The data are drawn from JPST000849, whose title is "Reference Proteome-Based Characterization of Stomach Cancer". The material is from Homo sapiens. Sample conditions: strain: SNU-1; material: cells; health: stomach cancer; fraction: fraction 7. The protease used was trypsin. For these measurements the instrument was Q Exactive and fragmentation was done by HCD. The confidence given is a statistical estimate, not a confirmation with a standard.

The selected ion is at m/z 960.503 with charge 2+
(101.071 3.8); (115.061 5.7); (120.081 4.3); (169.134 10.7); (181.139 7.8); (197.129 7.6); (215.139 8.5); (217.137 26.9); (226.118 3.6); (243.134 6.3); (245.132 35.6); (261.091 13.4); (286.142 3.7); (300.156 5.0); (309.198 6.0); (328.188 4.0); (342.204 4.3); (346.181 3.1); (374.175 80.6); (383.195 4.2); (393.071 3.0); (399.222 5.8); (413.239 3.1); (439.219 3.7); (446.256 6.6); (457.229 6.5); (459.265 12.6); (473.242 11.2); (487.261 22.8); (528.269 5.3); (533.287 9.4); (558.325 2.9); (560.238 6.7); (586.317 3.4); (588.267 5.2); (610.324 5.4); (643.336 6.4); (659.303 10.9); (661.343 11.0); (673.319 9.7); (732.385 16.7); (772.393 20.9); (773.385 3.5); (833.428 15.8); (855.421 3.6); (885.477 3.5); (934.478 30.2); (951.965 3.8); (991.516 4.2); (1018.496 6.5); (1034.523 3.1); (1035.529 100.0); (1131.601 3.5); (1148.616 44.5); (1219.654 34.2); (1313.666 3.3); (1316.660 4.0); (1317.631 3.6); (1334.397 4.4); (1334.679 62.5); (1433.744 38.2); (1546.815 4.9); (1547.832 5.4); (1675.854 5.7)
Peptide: IMEIVDAITTTAQSHQR[Label:13C(6)] (prob. 0.99)
PTMs: a heavy SILAC label on R17; Monoisotopic mass: 1918.9878 Da; Explained intensity: 86%; Bond coverage: 15 of 16; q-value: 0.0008; From protein: ATP-dependent 6-phosphofructokinase, muscle type (PFKM, P08237); Residues: 185-201; Order not shown by the fragments: I1-M2
Fragment annotation:
m/z 1035.529: y9
m/z 374.175: b3
m/z 1334.679: y12
m/z 1148.616: y10
m/z 1433.744: y13
m/z 245.132: b2
m/z 1219.654: y11
m/z 934.478: y8
m/z 217.137: a2
m/z 487.261: b4
m/z 772.393: b7
m/z 732.385: y6
m/z 833.428: y7
m/z 261.091: internal ME
m/z 459.265: a4
m/z 473.242: internal MEIV
m/z 661.343: y5
m/z 533.287: y4
m/z 215.139: internal IT
m/z 181.139: y1
m/z 197.129: internal IT-18
m/z 446.256: y3
m/z 457.229: internal EIVD
m/z 1018.496: y9-17
m/z 643.336: y5-18
m/z 243.134: internal EI
m/z 309.198: y2
m/z 399.222: internal IVDA
m/z 1675.854: y15
m/z 610.324: y11(2+)
m/z 1547.832: y14 13C
m/z 300.156: internal DAI
m/z 1546.815: y14
m/z 342.204: internal EIV
m/z 328.188: internal IVD
m/z 1316.660: y12-18
m/z 101.071: Q immonium
m/z 286.142: internal VDA
m/z 885.477: b8
m/z 346.181: a3